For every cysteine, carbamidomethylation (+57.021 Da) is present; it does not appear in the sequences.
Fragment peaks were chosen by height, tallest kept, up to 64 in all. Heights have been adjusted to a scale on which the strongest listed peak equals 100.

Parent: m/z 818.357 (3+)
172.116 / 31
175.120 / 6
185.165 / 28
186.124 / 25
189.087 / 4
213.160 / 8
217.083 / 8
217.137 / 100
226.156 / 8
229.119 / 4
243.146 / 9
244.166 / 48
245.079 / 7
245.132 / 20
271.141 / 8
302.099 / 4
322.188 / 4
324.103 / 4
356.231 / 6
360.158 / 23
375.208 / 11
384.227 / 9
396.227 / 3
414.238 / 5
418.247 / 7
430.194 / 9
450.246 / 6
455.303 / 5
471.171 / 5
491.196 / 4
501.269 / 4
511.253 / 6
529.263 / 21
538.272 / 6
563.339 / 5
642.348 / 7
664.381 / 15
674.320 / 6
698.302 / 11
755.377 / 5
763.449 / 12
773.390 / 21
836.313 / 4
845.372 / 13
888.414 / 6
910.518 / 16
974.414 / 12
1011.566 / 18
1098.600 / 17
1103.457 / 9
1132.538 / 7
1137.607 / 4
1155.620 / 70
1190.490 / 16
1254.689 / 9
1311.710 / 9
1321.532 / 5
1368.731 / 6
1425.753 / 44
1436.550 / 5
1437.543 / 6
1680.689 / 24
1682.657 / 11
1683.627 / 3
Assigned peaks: y2 +PK 244.166; y3 +M 375.208; y4 +Y 538.272; y5 +C 698.302; y6 +F 845.372; y7 +E 974.414; y8 +E 1103.457; y9 +S 1190.490; y10 +M 1321.532; y11 +D 1436.550; y13 +PF 1680.689; b2 +ML 245.132; b3 +D 360.158; b6 +EGK 674.320; b7 +V 773.390; b10 +PFD 1132.538; y2-H2O 226.156; b7-H2O 755.377; a2 217.137; int GK 186.124; int SE-CO 189.087; int SE 217.083; int LD 229.119; int DE 245.079; int DEG 302.099; int CY 324.103; int EGKV 414.238; int DEGK 430.194; int FCY 471.171; int PFDM 491.196; y11 isotope 1437.543
Sequence: MLDEGKVPFDMSEEFCYMPK
Reliability: 99%
Mods: only the fixed ones
Elemental formula: C108H161N23O34S4
Calculated monoisotopic mass: 2452.0459 Da
Matched intensity: 51%
Bond coverage: 14 of 19
Precursor neutral mass: 2452.049 Da
Residues whose order the peaks leave open: M1-L2, E4-K6, P8-F9, P19-K20

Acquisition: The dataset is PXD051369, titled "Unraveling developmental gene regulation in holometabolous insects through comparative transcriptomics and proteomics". The sample under study is from Bombyx mori. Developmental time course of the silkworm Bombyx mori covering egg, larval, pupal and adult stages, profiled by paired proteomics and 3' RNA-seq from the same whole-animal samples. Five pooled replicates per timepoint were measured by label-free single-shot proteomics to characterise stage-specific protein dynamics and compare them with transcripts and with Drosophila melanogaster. Recorded for this sample: material: whole animal; time: pupa, day 3 post-pupation; stage: pupa. Proteolytic enzyme: trypsin. Spectra from Orbitrap Exploris 480, fragmentation method HCD.